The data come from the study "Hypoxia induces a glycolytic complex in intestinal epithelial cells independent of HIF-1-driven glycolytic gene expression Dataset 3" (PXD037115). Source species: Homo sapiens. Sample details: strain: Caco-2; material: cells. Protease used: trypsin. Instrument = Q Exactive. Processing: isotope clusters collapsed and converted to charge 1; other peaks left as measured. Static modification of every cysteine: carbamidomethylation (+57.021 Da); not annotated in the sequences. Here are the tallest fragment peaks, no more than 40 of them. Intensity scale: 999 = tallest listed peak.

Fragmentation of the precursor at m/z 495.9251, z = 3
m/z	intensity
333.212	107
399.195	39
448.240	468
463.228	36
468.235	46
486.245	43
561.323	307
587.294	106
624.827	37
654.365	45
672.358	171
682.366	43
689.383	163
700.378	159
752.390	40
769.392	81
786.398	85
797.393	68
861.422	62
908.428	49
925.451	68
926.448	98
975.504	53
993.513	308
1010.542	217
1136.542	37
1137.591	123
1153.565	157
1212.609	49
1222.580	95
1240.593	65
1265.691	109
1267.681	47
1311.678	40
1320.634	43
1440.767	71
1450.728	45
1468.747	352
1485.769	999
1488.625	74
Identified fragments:
y3: 333.212
y4: 448.240
y5: 561.323
y6: 689.383
y7: 786.398
y10: 1137.591
y11: 1265.691
b4: 486.245
b5: 587.294
b6: 700.378
b7: 797.393
b8: 925.451
b8 2+: 463.228
b10: 1153.565
b11: 1240.593
y6-NH3: 672.358
y11-NH3 2+: 624.827
b4-H2O: 468.235
b6-H2O: 682.366
b8-NH3: 908.428
b10-NH3: 1136.542
b11-H2O: 1222.580
p: 1485.769
Call: GYKHTLN[-17.0265]QIDSVK
Confidence: 90%
Other contenders: none
Molecular formula: C66H104N18O21; Calculated mass: 1484.7623 Da; Precursor mass error: -6.0 ppm; Intensity explained: 68%